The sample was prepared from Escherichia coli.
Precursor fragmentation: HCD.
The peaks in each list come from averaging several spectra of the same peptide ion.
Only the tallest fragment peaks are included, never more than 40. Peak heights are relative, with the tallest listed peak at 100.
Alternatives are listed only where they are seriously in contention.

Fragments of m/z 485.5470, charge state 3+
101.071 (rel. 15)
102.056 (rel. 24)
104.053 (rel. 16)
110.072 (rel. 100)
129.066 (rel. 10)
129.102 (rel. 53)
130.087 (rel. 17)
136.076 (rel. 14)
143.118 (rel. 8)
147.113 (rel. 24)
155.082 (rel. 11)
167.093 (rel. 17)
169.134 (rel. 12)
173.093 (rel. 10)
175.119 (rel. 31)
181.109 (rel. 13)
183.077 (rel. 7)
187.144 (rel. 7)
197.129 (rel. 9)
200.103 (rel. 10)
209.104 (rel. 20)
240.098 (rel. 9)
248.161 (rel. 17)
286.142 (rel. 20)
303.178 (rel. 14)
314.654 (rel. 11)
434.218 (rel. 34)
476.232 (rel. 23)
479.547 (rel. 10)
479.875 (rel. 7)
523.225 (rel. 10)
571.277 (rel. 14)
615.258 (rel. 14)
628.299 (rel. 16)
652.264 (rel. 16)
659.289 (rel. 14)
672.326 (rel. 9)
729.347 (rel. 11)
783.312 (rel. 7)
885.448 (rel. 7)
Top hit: HAQE[Carbamidomethyl]EMTHMQR
Confidence: leaning, 70%
Competing matches: HAQEEM[Carbamidomethyl]THMQR (doubtful, 10%); HAQEE[Carbamidomethyl]MTHMQR (doubtful, 10%)
Too few site-determining ions to place the modification firmly.
Protein match: Bacterial non-heme ferritin (ftnA, P0A998)
Species: Escherichia coli
Fragment matches (first sequence): y1 +R (175.119), y2 +Q (303.178), y3 +M (434.218), y4 +H (571.277), y4(2+) (286.142), y5 +T (672.326), y10(2+) (659.289), b2 +HA (209.104), b4 +QE[Carbamidomethyl] (523.225), b5 +E (652.264), b6 +M (783.312), y9-NH3(2+) (615.258), a2 (181.109), precursor-H2O(3+) (479.547), precursor-NH3(3+) (479.875), internal AQ (200.103), imm(Q) (101.071), imm(E) (102.056), imm(M) (104.053), imm(H) (110.072)